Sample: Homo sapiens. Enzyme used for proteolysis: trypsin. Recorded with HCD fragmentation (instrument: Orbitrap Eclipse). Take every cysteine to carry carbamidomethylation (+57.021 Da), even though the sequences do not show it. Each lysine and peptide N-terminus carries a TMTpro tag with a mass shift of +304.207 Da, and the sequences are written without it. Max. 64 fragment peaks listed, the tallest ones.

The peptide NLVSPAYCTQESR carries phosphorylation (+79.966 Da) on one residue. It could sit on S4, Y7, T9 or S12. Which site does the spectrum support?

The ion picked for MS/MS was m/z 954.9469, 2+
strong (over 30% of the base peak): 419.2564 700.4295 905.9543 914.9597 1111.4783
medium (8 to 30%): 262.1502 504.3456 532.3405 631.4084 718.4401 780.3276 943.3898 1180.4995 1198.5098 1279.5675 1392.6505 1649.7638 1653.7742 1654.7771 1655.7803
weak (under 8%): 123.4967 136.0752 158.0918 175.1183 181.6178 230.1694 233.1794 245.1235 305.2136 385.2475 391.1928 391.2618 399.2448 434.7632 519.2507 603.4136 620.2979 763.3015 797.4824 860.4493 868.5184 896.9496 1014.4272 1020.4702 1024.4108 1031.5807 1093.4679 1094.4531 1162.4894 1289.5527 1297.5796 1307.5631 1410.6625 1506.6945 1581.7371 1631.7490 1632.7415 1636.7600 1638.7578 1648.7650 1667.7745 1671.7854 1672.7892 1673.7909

Position of the modification: S4. Written out: NLVS(+79.97)PAYCTQESR. The ions y(7) at 943.3898, y(8) at 1014.4272 and y(9) at 1111.4783 fit S4 and not Y7. Ion(s) y(6) at 780.3276, y(7) at 943.3898 and y(9) at 1111.4783: match for S4, no match for T9. It is S4, and not S12, that fits y(2) at 262.1502, y(6) at 780.3276 and y(9) at 1111.4783.

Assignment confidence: 0.99
Peak labels:
905.9543,p-H3PO4^2+
1111.4783,y(9)
700.4295,b(4)-H3PO4
419.2564,b(1)
532.3405,b(2)
1180.4995,y(10)-H3PO4
262.1502,y(2)
1279.5675,y(11)-H3PO4
631.4084,b(3)
504.3456,a(2)
780.3276,y(6)
943.3898,y(7)
1392.6505,y(12)-H3PO4
175.1183,y(1)
868.5184,b(6)-H3PO4
1093.4679,y(9)-H2O
620.2979,y(5)
305.2136,whole tag
1031.5807,b(7)-H3PO4
519.2507,y(4)
603.4136,a(3)
391.2618,a(1)
1094.4531,y(9)-NH3
1014.4272,y(8)
158.0918,y(1)-NH3
797.4824,b(5)-H3PO4
391.1928,y(3)
136.0752,immonium Y
763.3015,y(6)-NH3
245.1235,y(2)-NH3